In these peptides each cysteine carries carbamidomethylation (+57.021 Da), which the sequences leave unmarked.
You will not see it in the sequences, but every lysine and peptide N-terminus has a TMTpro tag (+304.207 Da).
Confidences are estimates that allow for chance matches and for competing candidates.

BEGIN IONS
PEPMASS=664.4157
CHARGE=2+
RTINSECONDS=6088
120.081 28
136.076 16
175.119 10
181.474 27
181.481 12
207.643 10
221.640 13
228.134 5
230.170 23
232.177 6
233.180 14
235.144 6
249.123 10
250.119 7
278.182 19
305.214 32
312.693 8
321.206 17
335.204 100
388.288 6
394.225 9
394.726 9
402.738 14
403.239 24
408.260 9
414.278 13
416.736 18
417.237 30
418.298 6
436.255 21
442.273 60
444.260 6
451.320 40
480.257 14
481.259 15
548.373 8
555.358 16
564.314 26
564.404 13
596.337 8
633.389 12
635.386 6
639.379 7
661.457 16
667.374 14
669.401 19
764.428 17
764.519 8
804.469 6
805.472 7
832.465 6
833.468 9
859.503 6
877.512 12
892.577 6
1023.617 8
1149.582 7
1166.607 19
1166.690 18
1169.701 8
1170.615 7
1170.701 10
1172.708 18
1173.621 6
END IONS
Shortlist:
1) FSGAPLK [likely, 70%]
Precursor neutral mass: 1326.817 Da
Assigned peaks:
ion	m/z
y1+	451.320
y2+	564.404
y3+	661.457
b3+	596.337
b4+	667.374
b5+	764.428
b6+	877.512
b6-H2O+	859.503
a4+	639.379
Imm-F	120.081
intact tag	305.214

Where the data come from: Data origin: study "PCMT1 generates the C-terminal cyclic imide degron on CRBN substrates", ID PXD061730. Species in the dataset: Homo sapiens and Mus musculus. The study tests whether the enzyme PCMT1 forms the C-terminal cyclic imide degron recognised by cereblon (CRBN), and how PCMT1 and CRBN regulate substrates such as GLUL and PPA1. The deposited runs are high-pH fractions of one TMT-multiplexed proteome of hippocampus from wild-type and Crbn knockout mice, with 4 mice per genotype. Sample conditions: run type: fraction series; material: hippocampus; tmt channels: wild type and Crbn knockout mice (4 each); fraction: 4. Protease used: trypsin. MS2 spectra: HCD, acquired on Orbitrap Eclipse.